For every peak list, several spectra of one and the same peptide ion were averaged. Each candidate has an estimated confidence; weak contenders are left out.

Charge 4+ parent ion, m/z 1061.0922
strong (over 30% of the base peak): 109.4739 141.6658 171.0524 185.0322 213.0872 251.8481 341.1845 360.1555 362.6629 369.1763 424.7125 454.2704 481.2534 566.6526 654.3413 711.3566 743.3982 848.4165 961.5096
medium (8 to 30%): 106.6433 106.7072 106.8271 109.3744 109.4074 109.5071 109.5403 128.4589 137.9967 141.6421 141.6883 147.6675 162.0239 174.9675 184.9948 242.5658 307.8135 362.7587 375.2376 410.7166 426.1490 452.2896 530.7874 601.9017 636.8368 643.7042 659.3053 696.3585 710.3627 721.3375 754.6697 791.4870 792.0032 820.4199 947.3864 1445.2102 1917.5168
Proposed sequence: (itraq8)-FSDGHIVPDFIADFISIPN(deam)GVLPPVLK(itraq8)PGVDISR, 90%
PTMs: an iTRAQ 8-plex tag on the N-terminus, deamidation on N19 and an iTRAQ 8-plex tag on K27 | Cleavages seen: 11 of 33 | Source protein: GDSL esterase/lipase ESM1 (ESM1, Q9LJG3) | Location: 77-110 | Order not fixed by the main ion series: S2-D3, P8-D9, I11-L22, P23-K27, P28-D31, I32-R34
Assigned peaks: 360.1555: internal-PDF, 369.1763: internal-PN(deam)GV, 375.2376: y3, 424.7125: b5²⁺, 452.2896: b1, 481.2534: b6²⁺, 530.7874: b7²⁺, 636.8368: b9²⁺, 654.3413: b3, 659.3053: internal-PDFIAD, 710.3627: b10²⁺, 711.3566: b4, 743.3982: y7, 791.4870: y12²⁺, 820.4199: a5, 848.4165: b5, 961.5096: b6

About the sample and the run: Source organism: Arabidopsis thaliana. These are HCD spectra.